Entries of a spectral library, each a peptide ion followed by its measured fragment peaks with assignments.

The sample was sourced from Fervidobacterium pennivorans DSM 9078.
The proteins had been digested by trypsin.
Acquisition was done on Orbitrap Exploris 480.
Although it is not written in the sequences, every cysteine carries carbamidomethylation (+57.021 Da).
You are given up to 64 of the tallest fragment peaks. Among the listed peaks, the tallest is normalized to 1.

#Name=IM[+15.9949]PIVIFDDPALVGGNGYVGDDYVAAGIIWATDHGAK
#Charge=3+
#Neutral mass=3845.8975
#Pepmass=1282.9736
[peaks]
- 136.076 <0.07> "Imm-Y"
- 169.133 <0.08>
- 180.102 <1.00>
- 183.149 <0.32> "PI-CO internal"
- 197.128 <0.04> "b2-CH4SO"
- 211.144 <0.30> "PI internal"
- 226.543 <0.13>
- 244.100 <0.10>
- 261.126 <0.46> "b2"
- 275.170 <0.05> "y3"
- 282.181 <0.04> "PAL internal"
- 310.212 <0.40> "PIV internal"
- 358.178 <0.06> "b3"
- 381.248 <0.05> "PALV internal"
- 395.302 <0.06>
- 412.229 <0.16> "y4"
- 423.295 <0.15> "PIVI internal"
- 443.270 <0.07> "a4"
- 457.246 <0.05> "M[+15.9949]PIV internal"
- 471.262 <0.13> "b4"
- 506.331 <0.04> "b5-CH4SO"
- 512.232 <0.03>
- 527.258 <0.06> "y5"
- 531.211 <0.04>
- 570.335 <0.17> "b5"
- 611.305 <0.04>
- 628.303 <0.11> "y6"
- 659.305 <0.09>
- 683.416 <0.08> "b6"
- 685.395 <0.07> "PIVIFD internal"
- 699.340 <0.18> "y7"
- 733.392 <0.04>
- 758.371 <0.10>
- 772.394 <0.06>
- 800.418 <0.17>
- 871.456 <0.11>
- 885.420 <0.30> "y8"
- 928.483 <0.04>
- 968.510 <0.09>
- 970.535 <0.05>
- 980.514 <0.04>
- 998.509 <0.22> "y9"
- 1060.526 <0.03> "b9"
- 1081.598 <0.10>
- 1111.580 <0.05> "y10"
- 1168.611 <0.23> "y11"
- 1180.659 <0.10>
- 1204.575 <0.07>
- 1239.647 <0.17> "y12"
- 1254.117 <0.04>
- 1310.679 <0.37> "y13"
- 1385.692 <0.04> "y28-NH3++"
- 1394.197 <0.14> "y28++"
- 1409.749 <0.11> "y14"
- 1451.755 <0.04>
- 1572.821 <0.07> "y15"
- 1573.792 <0.06>
- 1687.859 <0.06> "y16"
- 1688.831 <0.07> "y33++"
- 1689.811 <0.05>
- 1794.388 <0.05>
- 1859.896 <0.13> "y18"
- 1958.959 <0.05> "y19"
- 2407.119 <0.06> "y24"
END
Probability correct: 99%